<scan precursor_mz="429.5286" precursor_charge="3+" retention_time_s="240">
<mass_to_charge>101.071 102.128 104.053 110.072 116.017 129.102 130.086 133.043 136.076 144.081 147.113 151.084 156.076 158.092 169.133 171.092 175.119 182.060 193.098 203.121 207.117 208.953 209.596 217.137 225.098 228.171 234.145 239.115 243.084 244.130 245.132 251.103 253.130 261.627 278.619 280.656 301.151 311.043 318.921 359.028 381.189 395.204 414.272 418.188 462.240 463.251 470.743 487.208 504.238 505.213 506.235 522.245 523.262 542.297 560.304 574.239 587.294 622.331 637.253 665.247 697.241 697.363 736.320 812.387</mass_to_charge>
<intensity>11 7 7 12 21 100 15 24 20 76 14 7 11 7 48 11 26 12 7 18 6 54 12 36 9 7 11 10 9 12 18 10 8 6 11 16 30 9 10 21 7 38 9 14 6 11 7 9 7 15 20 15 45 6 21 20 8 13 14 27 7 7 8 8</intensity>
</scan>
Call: RTC[+57.0215]SC[+57.0215]VQGYR
Match probability: 99%
Precursor mass error: -1.2 ppm; Explained intensity: 27%; From protein: Vitamin K-dependent protein C (proc, A0A1S3LUK3); Protein positions: 148-157; Precursor neutral mass: 1285.564 Da; Residues the ladder does not order: R1-C3, G8-Y9
Assignments:
* 101.07 = Q immonium
* 133.04 = C(cam) immonium
* 136.08 = Y immonium
* 158.09 = y1-NH3
* 175.12 = y1
* 209.60 = b3 2+
* 395.20 = y3
* 418.19 = b3
* 487.21 = b4-H2O
* 505.21 = b4
* 506.24 = y4-NH3
* 523.26 = y4
* 622.33 = y5
* 637.25 = a5
* 665.25 = b5

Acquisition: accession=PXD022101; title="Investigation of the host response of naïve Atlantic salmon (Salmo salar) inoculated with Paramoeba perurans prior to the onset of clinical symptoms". The sample was obtained from Salmo salar. Conditions of this sample: material: blood serum. Enzymatic digestion was performed using trypsin. Acquisition: HCD on Q Exactive.